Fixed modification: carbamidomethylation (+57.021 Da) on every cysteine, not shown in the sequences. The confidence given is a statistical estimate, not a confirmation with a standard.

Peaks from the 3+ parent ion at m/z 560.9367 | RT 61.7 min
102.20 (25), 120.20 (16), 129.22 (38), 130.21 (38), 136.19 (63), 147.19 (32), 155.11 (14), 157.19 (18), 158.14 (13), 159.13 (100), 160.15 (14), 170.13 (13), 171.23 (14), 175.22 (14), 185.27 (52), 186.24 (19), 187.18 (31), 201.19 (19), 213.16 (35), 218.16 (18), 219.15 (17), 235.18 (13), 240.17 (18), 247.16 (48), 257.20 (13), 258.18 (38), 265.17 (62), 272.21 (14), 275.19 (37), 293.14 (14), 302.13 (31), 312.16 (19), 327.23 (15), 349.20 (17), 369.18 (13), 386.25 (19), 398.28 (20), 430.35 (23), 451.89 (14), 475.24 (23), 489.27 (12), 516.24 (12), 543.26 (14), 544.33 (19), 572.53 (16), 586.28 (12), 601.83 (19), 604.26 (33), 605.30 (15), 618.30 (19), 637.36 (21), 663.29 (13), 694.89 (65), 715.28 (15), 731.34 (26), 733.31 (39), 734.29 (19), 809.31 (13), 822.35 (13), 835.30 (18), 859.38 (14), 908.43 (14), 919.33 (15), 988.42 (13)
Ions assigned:
mz,ion
147.19,y1 +K
218.16,y2 +A
489.27,y5 +EAA
618.30,y6 +E
731.34,y7 +L
859.38,y8 +K
430.35,y8^2
988.42,y9 +E
544.33,y10^2 +V
601.83,y11^2 +D
637.36,y12^2 +A
694.89,y13^2 +D
293.14,b2 +[Acetyl]-SY
822.35,b7
129.22,y1-H2O
201.19,y2-NH3
272.21,y3-NH3
265.17,a2
136.19,imm. Y
Candidates, best first: {"[Acetyl]-SYDADVEKLEEAAAK": 0.80, "IVNAYEAWEEAEQK at M+1": 0.05}
More than one sequence is compatible with the scan.
Observed mass: 1679.788 Da

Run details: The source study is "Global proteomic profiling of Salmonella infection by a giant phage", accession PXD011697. The specimen is from Salmonella phage SPN3US. Conditions of this sample: material: cells; medium: M9CA medium with glucose. The proteins were cleaved with trypsin. Mass spectrometer used: Orbitrap Fusion Lumos. Expect fragment mass errors of up to 0.5 m/z.